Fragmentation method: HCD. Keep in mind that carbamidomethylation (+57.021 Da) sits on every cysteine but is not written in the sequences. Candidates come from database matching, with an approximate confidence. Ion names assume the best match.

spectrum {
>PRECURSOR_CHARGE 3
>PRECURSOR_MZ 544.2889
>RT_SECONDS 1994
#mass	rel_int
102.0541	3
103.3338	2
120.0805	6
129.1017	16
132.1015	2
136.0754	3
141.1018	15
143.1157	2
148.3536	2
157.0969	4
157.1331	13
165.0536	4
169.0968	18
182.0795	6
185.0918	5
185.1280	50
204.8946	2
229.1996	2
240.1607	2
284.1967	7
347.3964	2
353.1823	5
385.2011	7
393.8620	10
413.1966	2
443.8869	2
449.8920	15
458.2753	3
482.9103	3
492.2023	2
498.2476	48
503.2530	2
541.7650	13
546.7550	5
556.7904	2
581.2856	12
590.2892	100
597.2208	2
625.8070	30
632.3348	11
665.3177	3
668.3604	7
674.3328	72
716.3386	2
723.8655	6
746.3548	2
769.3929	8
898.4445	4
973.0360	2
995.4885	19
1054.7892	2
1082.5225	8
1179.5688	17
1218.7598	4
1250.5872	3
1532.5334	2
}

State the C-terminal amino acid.
It is arginine (R).

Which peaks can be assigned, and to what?
458.28 y4; 632.33 y6 +SS; 769.39 y7 +H; 385.20 y7(2+); 898.44 y8 +E; 995.49 y9 +P; 498.25 y9(2+); 1082.52 y10 +S; 541.77 y10(2+); 1179.57 y11 +P; 590.29 y11(2+); 625.81 y12(2+) +A; 674.33 y13(2+) +P; 449.89 y13(3+); 723.87 y14(2+) +V; 185.13 b2 +LA; 284.20 b3 +V; 581.29 y11-H2O(2+); 157.13 a2; 141.10 int. PA-CO; 157.10 int. PS-CO; 169.10 int. PA; 185.09 int. PS; 353.18 int. PAPS; 102.05 imm. E

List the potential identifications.
LAVPAPSPEHSSPSVR (almost certain)